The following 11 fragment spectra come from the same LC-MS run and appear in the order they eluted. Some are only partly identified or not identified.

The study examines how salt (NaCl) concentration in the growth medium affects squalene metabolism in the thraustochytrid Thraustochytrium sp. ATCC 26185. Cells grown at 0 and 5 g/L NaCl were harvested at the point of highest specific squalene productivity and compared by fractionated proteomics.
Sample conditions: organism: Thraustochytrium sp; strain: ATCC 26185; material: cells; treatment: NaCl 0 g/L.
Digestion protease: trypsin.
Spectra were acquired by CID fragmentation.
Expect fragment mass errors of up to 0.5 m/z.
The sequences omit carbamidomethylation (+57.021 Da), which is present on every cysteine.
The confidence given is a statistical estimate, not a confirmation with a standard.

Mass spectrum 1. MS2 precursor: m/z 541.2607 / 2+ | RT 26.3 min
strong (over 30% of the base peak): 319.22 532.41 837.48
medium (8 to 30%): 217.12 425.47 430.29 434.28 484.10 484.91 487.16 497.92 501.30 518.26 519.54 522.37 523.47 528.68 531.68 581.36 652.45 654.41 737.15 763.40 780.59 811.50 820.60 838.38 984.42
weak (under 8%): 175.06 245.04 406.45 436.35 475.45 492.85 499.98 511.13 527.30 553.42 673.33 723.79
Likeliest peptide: PFGQAFDGSR (confidence 99%)
Assignments: 175.06 [y1]; 217.12 [a2]; 319.22 [y3]; 430.29 [b4]; 434.28 [y4]; 492.85 [y9^2]; 501.30 [b5]; 532.41 [p-H2O^2]; 581.36 [y5]; 652.45 [y6]; 763.40 [b7]; 780.59 [y7]; 837.48 [y8]; 838.38 [y8 iso1]; 984.42 [y9]

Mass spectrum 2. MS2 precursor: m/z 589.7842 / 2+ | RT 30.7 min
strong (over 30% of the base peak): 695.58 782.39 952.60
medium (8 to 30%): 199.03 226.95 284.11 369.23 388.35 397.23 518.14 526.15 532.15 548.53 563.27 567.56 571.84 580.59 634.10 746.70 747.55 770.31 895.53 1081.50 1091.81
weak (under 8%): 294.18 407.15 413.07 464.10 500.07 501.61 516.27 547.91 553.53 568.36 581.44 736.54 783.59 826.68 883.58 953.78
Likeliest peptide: PEGLSFCNVR (confidence 99%)
Assignments: 199.03 [a2]; 226.95 [b2]; 284.11 [b3]; 369.23 [a4]; 388.35 [y3]; 397.23 [b4]; 548.53 [y4]; 580.59 [p-H2O^2]; 695.58 [y5]; 782.39 [y6]; 783.59 [y6 iso1]; 895.53 [y7]; 952.60 [y8]; 953.78 [y8 iso1]; 1081.50 [y9]

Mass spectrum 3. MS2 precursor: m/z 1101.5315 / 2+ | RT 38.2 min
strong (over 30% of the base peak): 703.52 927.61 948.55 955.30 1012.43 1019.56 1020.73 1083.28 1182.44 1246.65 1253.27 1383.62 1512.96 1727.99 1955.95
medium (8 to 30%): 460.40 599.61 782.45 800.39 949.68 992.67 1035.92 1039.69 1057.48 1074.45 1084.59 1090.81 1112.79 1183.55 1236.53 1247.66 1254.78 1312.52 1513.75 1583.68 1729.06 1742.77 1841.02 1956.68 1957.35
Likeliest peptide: MTVQSAAEHGVAAGGMSAALDAR as its M+1 isotope (confidence 99%)
Assignments: 460.40 [b4]; 703.52 [y7]; 800.39 [b8-H2O]; 948.55 [y10]; 949.68 [y10 iso1]; 955.30 [b9]; 1012.43 [b10]; 1019.56 [y11]; 1020.73 [y11 iso1]; 1035.92 [y22^2]; 1090.81 [y12]; 1182.44 [b12]; 1183.55 [b12 iso1]; 1236.53 [b13-NH3]; 1246.65 [y14]; 1247.66 [y14 iso1]; 1383.62 [y15]; 1512.96 [y16]; 1583.68 [y17]; 1727.99 [b19]; 1729.06 [b19 iso1]; 1841.02 [b20]; 1955.95 [b21]

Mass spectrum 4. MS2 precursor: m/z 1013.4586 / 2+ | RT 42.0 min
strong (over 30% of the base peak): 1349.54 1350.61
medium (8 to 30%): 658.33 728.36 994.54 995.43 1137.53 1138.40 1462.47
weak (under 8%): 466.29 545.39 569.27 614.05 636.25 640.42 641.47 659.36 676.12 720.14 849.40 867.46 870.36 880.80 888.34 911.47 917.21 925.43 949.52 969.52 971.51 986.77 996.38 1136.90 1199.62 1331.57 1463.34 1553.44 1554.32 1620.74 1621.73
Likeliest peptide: FAADGTLPDPESTDNAEFK as its M+1 isotope (confidence 90%)
Assignments: 545.39 [b6-H2O]; 569.27 [y10^2]; 658.33 [b7-H2O]; 659.36 [b7-H2O iso1]; 676.12 [b7]; 870.36 [b9-H2O]; 888.34 [b9]; 911.47 [y8]; 1137.53 [y10]; 1138.40 [y10 iso1]; 1331.57 [y12-H2O]; 1349.54 [y12]; 1350.61 [y12 iso1]; 1462.47 [y13]; 1463.34 [y13 iso1]; 1620.74 [y15]; 1621.73 [y15 iso1]

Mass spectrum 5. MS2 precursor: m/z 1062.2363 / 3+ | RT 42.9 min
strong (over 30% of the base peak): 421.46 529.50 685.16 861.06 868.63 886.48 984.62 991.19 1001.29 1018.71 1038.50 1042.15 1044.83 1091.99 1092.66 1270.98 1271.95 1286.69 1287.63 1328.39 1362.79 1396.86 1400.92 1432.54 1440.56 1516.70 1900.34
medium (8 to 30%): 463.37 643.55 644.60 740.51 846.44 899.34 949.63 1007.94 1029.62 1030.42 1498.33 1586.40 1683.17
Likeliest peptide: LVSETLKDDPSIVTVSVNPASGKDSDIQLR as its M+1 isotope (confidence 90%)
Assignments: 529.50 [y4]; 643.55 [b6]; 644.60 [y5]; 846.44 [y7]; 886.48 [b8]; 949.63 [b18^2]; 991.19 [y28^3 or y19-H2O^2]; 1001.29 [b9]; 1091.99 [y21^2]; 1270.98 [b25^2 or y24^2]; 1286.69 [y12]; 1287.63 [y12 iso1]; 1328.39 [b26^2]; 1400.92 [y13]

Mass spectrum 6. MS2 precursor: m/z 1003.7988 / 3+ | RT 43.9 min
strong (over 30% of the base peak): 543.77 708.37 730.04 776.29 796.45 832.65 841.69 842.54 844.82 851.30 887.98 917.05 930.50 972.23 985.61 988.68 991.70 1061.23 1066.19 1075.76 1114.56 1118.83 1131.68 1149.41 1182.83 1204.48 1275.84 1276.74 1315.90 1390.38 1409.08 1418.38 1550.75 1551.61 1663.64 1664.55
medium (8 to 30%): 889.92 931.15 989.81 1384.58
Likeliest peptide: STEPNQFIDDNEWIDSKWEGQTAIGK as its M+1 isotope (confidence 30%) or STEPN[+0.9840]QFIDDNEWIDSKWEGQTAIGK (confidence 20%) or STEPNQ[+0.9840]FIDDNEWIDSKWEGQTAIGK (confidence 5%)
A deamidated peptide is hard to tell from a heavier isotope of the unmodified one.
Assignments (top candidate): 931.15 [y16^2]; 988.68 [y17^2]; 1204.48 [y11]; 1390.38 [b12]

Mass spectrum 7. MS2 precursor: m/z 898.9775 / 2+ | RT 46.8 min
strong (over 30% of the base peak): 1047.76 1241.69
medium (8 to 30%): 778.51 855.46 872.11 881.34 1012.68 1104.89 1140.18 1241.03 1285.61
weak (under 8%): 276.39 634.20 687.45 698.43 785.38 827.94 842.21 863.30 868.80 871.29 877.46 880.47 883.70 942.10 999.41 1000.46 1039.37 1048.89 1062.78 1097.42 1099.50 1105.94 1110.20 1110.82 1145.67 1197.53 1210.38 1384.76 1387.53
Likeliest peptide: IN[+0.9840]AIVGESPDLGVENLR (confidence 80%)
Assignments: 687.45 [y6]; 698.43 [b7]; 785.38 [b8]; 1012.68 [y9]; 1099.50 [y10]; 1110.82 [b11]; 1285.61 [y12]; 1384.76 [y13]

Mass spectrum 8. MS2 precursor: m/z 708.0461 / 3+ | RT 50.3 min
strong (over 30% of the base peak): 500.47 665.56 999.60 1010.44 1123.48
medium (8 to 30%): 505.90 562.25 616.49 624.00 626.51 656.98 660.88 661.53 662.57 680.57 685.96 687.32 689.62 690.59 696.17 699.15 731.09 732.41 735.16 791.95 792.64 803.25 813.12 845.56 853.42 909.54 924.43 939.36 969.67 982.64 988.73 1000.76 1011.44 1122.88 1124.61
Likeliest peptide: none found

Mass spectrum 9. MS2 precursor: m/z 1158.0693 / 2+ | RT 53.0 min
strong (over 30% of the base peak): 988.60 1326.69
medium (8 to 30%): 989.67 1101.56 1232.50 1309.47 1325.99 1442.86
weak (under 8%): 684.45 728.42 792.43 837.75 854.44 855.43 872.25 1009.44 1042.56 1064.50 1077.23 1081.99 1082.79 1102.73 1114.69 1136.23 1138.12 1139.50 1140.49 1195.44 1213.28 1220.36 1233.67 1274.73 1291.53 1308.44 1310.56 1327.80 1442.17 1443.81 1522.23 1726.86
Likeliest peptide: GSN[+0.9840]VNDLGNPIMIPVGECTLGR as its M+1 isotope (confidence 50%) or GSNVN[+0.9840]DLGNPIMIPVGECTLGR as its M+1 isotope (confidence 40%)
Assignments (top candidate): 684.45 [b7-NH3]; 792.43 [y7]; 854.44 [b9-H2O]; 872.25 [b9]; 988.60 [y9]; 989.67 [y9 iso1]; 1064.50 [b11-H2O]; 1101.56 [y10]; 1102.73 [y10 iso1]; 1195.44 [b12-H2O]; 1232.50 [y11]; 1233.67 [y11 iso1]; 1309.47 [b13-NH3]; 1310.56 [b13-NH3 iso1]; 1326.69 [b13]; 1442.86 [y13]; 1443.81 [y13 iso1]; 1726.86 [y16]

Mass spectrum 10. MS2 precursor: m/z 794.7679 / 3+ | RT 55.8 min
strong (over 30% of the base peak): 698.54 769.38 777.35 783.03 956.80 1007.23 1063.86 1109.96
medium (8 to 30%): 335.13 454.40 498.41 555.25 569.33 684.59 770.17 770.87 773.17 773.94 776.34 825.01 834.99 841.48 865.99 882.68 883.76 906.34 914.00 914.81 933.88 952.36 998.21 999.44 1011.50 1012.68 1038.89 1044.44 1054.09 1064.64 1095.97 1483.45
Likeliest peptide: QKLTTETVN[+0.9840]ELLELAEATHLK (confidence 90%)
Assignments: 454.40 [b4-NH3]; 498.41 [y4]; 569.33 [y5]; 698.54 [y6]; 769.38 [y7]; 841.48 [y15^2]; 882.68 [y8]; 906.34 [y16^2]; 956.80 [y17^2]; 998.21 [y18-H2O^2]; 1007.23 [y18^2]; 1011.50 [y9]; 1012.68 [y9 iso1]; 1063.86 [y19^2]; 1109.96 [b20-H2O^2]

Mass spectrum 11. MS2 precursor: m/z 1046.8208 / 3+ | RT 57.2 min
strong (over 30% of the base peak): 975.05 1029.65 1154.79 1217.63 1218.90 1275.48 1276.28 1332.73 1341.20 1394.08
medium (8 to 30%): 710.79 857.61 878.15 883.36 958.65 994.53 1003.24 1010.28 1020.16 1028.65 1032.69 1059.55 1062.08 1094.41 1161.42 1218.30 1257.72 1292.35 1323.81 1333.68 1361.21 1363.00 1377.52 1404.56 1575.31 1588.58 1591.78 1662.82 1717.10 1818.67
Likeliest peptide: VGLFEQYTGVGDDEEDEVTGEIMSVSFGK as its M+1 isotope (confidence 55%)
Assignments: 878.15 [b16^2]; 1062.08 [b20-H2O^2]; 1094.41 [b10]; 1257.72 [b23^2]; 1292.35 [b24-H2O^2]; 1361.21 [y25^2]; 1394.08 [b26^2]